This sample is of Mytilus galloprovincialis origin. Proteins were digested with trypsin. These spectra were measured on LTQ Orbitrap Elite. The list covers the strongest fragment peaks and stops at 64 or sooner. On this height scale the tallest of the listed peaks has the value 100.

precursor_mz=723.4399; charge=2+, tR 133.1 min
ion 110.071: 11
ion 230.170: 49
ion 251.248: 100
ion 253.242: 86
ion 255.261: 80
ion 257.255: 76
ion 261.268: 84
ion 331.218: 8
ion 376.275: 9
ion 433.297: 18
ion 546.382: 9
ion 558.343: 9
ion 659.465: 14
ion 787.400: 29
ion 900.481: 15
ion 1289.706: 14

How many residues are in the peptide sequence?
A total of 9 residues.

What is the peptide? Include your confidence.
(tmt)-TNLNDLIGK(tmt) (99%)

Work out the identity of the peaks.
* 230.170 = cleaved tag
* 331.218 = b1
* 376.275 = y1
* 433.297 = y2
* 546.382 = y3
* 558.343 = b3
* 659.465 = y4

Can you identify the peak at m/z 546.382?
mz=546.382; ion=y3; description=the last 3 residues (IGK), charge 1+

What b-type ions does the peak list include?
b1 and b3.

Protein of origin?
Nesprin-1 (MGAL_10B088968, A0A8B6F2T3), residues 687 to 695.

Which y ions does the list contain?
y1, y2, y3 and y4.